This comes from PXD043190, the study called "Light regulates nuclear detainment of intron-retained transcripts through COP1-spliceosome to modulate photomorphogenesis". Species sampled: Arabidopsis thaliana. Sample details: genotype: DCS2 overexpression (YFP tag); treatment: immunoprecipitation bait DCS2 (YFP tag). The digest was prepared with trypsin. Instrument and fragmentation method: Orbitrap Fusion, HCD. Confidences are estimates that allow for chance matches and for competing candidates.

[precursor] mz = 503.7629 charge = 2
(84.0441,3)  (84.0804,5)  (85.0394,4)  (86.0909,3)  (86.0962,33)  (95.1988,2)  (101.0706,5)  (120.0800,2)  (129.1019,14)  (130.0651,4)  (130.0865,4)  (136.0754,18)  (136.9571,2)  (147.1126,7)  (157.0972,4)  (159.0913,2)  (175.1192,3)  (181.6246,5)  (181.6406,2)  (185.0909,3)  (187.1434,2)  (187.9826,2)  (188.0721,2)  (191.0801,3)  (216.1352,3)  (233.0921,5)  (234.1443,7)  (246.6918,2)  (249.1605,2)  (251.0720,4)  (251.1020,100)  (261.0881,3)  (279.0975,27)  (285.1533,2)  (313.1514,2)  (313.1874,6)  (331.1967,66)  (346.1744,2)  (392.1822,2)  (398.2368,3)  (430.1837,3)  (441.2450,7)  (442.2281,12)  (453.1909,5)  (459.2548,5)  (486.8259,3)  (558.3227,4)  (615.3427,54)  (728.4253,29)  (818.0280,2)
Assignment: DYIGVQPSK, probability 99%
Modifications: none
Elemental formula: C45H71N11O15
Precursor error: -1.8 ppm
Bonds covered: 7 of 8
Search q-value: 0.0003
Protein: Small ribosomal subunit protein uS7z (RPS5A, Q9ZUT9)
Cleavage: one end was not made by the enzyme
Labelled peaks: 84.0441 is imm. Q-NH3 | 84.0804 is imm. K-NH3 | 86.0962 is imm. L/I | 101.0706 is imm. Q | 129.1019 is y(1)-H2O+ | 130.0865 is y(1)-NH3+ | 136.0754 is imm. Y | 147.1126 is y(1)+ | 157.0972 is int(GV) | 185.0909 is int(PS) | 216.1352 is y(2)-H2O+ | 234.1443 is y(2)+ | 251.1020 is a(2)+ | 261.0881 is b(2)-H2O+ | 279.0975 is b(2)+ | 285.1533 is int(GVQ) | 313.1514 is int(QPS) | 313.1874 is y(3)-H2O+ | 331.1967 is y(3)+ | 392.1822 is b(3)+ | 398.2368 is int(IGVQ) | 441.2450 is y(4)-H2O+ | 442.2281 is y(4)-NH3+ | 459.2548 is y(4)+ | 558.3227 is y(5)+ | 615.3427 is y(6)+ | 728.4253 is y(7)+